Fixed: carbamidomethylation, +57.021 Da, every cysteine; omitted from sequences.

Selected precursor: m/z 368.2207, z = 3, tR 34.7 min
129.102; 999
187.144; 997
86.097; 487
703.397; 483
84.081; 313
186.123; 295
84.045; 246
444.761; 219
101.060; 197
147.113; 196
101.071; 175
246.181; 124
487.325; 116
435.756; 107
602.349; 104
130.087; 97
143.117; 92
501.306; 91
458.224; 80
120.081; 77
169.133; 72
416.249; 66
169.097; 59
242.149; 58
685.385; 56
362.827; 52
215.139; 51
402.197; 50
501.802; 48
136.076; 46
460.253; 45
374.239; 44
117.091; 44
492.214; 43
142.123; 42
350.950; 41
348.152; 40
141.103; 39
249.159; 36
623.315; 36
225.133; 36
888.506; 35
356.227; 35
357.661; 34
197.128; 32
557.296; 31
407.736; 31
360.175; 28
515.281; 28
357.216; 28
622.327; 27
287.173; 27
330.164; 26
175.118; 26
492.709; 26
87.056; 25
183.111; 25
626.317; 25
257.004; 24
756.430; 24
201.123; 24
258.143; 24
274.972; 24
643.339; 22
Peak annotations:
- 147.113: y1 +K
- 246.181: y2 +V
- 374.239: y3 +Q
- 487.325: y4 +L
- 602.349: y5 +D
- 703.397: y6 +T
- 416.249: y7²⁺ +K
- 888.506: y8 +G
- 444.761: y8²⁺
- 215.139: b2 +TL
- 501.306: b5 +GKT
- 129.102: y1-H2O
- 130.087: y1-NH3
- 356.227: y3-H2O
- 357.216: y3-NH3
- 685.385: y6-H2O
- 407.736: y7-NH3²⁺
- 435.756: y8-H2O²⁺
- 197.128: b2-H2O
- 242.149: b5-H2O²⁺
- 187.144: a2
- 186.123: int. GK
- 287.173: int. GKT
- 330.164: int. TDL
- 402.197: int. GKTD
- 458.224: int. TDLQ
- 84.045: imm(Q-NH3)
- 84.081: imm(K-NH3)
- 86.097: imm(L/I)
- 101.071: imm(Q)
Top hit: TLGKTDLQVK (99%)
Mods: none | Chemical formula: C48H87N13O16 | Calculated mass: 1101.6394 Da | Precursor error: +0.8 ppm | Share of listed intensity explained: 80% | Bond coverage: 8 of 9 | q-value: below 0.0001 | Protein: Ion channel associated enzyme (BATR1942_20010, A0ABM5M4F4) | Residues: 6-15 | Protein's organism: Bacillus atrophaeus | Observed mass: 1101.640 Da

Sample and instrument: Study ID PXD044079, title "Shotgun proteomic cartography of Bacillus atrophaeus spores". Species of origin: Bacillus atrophaeus ATCC 9372. Recorded for this sample: strain: ATCC 9372; material: spores; extract: SDS-PAGE single band, trypsin digest. Enzymatic digestion was performed using trypsin. These spectra were measured on Q Exactive HF.